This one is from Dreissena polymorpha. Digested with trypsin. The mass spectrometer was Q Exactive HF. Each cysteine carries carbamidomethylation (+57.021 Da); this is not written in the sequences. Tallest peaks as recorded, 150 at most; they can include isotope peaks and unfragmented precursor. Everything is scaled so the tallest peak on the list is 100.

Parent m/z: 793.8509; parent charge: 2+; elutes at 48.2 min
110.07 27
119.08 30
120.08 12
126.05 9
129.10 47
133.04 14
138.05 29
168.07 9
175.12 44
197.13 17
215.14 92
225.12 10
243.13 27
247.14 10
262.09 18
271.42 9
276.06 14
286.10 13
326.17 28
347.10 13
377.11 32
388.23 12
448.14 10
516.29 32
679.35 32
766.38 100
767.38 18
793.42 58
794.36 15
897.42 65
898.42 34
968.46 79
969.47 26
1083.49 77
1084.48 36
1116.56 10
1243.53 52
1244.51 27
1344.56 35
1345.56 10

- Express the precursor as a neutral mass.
  In daltons, 1585.687, from (m/z − 1.00728) × 2.

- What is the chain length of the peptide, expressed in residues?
  Peptide length = 13 residues.

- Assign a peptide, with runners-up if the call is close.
  EITCDAMSYQNVR
Certainty: secure, 99%

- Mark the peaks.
  175.12 is y1+; 388.23 is y3+; 516.29 is y4+; 679.35 is y5+; 766.38 is y6+; 897.42 is y7+; 968.46 is y8+; 1083.49 is y9+; 1243.53 is y10+; 1344.56 is y11+; 243.13 is b2+; 225.12 is b2-H2O+; 326.17 is b3-H2O+; 215.14 is a2+; 262.09 is int(TC); 276.06 is int(CD); 347.10 is int(CDA); 377.11 is int(TCD); 133.04 is imm(C(cam)); 767.38 is y6+ 13C; 898.42 is y7+ 13C; 969.47 is y8+ 13C; 1084.48 is y9+ 13C; 1345.56 is y11+ 13C

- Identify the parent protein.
  C3/C5 convertase (DPMN_149288, A0A9D4FB33), residues 16 to 28.

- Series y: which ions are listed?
  y1, y3, y4, y5, y6, y7, y8, y9, y10 and y11.

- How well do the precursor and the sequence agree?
  The error is +0.5 ppm, given a calculated m/z of 793.8505.